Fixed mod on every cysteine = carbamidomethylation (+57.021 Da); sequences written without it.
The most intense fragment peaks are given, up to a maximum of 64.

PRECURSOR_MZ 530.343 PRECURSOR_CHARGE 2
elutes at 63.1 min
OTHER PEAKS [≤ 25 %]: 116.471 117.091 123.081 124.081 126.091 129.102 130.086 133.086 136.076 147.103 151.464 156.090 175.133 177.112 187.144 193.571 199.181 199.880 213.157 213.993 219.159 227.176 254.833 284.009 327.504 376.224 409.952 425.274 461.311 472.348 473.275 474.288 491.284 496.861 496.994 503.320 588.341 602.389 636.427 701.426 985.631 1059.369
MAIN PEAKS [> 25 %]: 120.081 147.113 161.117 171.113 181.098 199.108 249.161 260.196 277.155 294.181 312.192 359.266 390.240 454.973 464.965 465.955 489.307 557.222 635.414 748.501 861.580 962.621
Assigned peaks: y1 at 147.11, y2 at 260.20, y3 at 359.27, y4 at 472.35, y5 at 635.41, y6 at 748.50, y7 at 861.58, y8 at 962.62, b2 at 199.11, b3 at 312.19, b4 at 425.27, b5 at 588.34, b6 at 701.43, y1-H2O at 129.10, y1-NH3 at 130.09, b2-H2O at 181.10, b3-H2O at 294.18, a2 at 171.11, internal-LI-CO at 199.18, internal-LI at 227.18, internal-IY-CO at 249.16, internal-IY at 277.16, internal-YIV at 376.22, internal-LIY at 390.24, internal-IYIV at 489.31, internal-TLIY at 491.28, internal-LIYI at 503.32, imm. Y at 136.08
Likeliest peptide: PTLIYIVLK
Estimated probability: 99%
Modified residues: none
Elemental formula: C53H90N10O12
Bond coverage: 8 of 8

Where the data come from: In terms of species, the sample is from Homo sapiens. Ion dissociation was performed by HCD.